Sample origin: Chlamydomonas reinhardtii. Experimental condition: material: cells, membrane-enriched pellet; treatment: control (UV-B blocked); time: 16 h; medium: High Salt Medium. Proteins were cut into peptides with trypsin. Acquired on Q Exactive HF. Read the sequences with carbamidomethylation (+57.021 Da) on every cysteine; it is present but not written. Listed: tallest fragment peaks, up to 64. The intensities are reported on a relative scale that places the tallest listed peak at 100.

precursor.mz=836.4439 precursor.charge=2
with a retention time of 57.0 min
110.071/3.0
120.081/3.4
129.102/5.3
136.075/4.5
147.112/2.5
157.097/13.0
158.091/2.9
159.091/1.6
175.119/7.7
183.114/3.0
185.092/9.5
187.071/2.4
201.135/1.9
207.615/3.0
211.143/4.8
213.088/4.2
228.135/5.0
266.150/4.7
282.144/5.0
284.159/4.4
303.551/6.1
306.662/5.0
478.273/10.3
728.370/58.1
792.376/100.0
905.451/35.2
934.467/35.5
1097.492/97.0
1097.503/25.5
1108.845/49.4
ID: SPPSITLALPVM(ox)CAAK
Match confidence: 90%
Modified residues: oxidation on M12
Calculated monoisotopic mass: 1670.8736 Da
Mass error: -0.2 ppm
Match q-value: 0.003
Protein match: Glucosamine/galactosamine-6-phosphate isomerase domain-containing protein (CHLRE_08g370650v5, A0A2K3DH97)
Residues: 255-270
Ion assignments: 129.102 is y1-H2O, 147.112 is y1, 157.097 is a2, 185.092 is b2, 282.144 is b3, 728.370 is y7-CH4SO, 792.376 is y7, 905.451 is y8